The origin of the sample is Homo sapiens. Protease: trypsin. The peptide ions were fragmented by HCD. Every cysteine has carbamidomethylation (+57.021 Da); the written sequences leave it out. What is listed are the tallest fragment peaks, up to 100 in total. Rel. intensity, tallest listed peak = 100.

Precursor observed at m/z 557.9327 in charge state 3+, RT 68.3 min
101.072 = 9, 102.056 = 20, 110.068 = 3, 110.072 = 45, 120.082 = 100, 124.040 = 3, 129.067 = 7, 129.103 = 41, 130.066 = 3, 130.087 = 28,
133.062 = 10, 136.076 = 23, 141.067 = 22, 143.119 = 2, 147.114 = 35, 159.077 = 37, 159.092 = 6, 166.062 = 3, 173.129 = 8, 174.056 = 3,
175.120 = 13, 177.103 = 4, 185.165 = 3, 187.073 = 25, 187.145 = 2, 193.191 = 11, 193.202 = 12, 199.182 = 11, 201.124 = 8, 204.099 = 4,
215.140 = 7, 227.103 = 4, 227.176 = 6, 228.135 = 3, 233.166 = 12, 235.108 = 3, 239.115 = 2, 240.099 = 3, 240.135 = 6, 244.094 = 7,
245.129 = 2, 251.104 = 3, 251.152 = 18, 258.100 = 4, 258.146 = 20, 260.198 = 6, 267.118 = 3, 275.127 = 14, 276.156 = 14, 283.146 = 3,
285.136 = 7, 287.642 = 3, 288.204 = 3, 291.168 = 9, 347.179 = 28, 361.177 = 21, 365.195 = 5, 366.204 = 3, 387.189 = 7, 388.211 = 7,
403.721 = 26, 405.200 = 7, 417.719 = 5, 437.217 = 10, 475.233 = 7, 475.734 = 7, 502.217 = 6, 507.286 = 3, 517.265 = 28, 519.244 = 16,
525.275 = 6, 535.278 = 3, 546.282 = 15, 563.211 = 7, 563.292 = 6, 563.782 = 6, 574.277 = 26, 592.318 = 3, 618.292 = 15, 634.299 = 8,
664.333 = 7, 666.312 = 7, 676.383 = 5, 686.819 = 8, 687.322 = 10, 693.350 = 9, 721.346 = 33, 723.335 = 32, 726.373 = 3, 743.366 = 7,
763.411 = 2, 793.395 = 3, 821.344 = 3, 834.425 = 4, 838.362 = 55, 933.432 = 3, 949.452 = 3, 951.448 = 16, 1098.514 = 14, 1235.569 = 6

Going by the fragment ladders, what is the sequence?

For precursor m/z 557.9327 and charge 3+: neutral mass 1670.776 Da.

y ladder, read from the C-terminal end, beginning with water plus a proton (19.018):
y1 147.114: +128.096 = K
y2 276.156: +129.042 = E
y3 405.200: +129.044 = E
y4 519.244: +114.044 = N
y5 666.312: +147.068 = F
y6 723.335: +57.023 = G
y7 838.362: +115.027 = D
y8 951.448: +113.086 = L/I
y9 1098.514: +147.066 = F
y10 1235.569: +137.055 = H
Delta (MH+ - last y): 436.21 = a gap that this step does not resolve

Beginning at a proton (1.007), read the b ions from the N-terminus:
b ion 187.073: +186.066 = a mass that would fit W, or A + D, or E + G
b ion 437.217: +250.144 = a mass that would fit H + L/I
b ion 574.277: +137.060 = H
b ion 721.346: +147.069 = F
b ion 834.425: +113.079 = L/I
b ion 949.452: +115.027 = D

These singly charged ions give only part of the sequence: {186.066}{250.144}HFLDGFNEEK. I and L are not distinguished.

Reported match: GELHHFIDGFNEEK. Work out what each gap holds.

- GE: calculated 186.064, observed 186.066
- LH: calculated 250.143, observed 250.144
The whole peptide comes to 1670.769 Da, against 1670.776 measured.

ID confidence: 0.99
Peak identities: y1+ = 147.114, y2+ = 276.156, y3+ = 405.200, y4+ = 519.244, y5+ = 666.312, y6+ = 723.335, y7+ = 838.362, y8+ = 951.448, y9+ = 1098.514, y10+ = 1235.569, y10++ = 618.292, y11++ = 686.819, y12++ = 743.366, b2+ = 187.073, b4+ = 437.217, b5+ = 574.277, b5++ = 287.642, b6+ = 721.346, b6++ = 361.177, b7+ = 834.425, b7++ = 417.719, b8+ = 949.452, b8++ = 475.233, b11++ = 634.299, y1-H2O+ = 129.103, y1-NH3+ = 130.087, y2-H2O+ = 258.146, y3-H2O+ = 387.189, y4-NH3+ = 502.217, y8-H2O+ = 933.432, a2+ = 159.077, a5+ = 546.282, a6+ = 693.350, internal NE = 244.094, internal LH = 251.152, internal HH = 275.127, internal HF = 285.136, internal LHH = 388.211, internal LHHF = 535.278, Imm-E = 102.056, Imm-H = 110.072, Imm-F = 120.082, b8++ isotope = 475.734, y11++ isotope = 687.322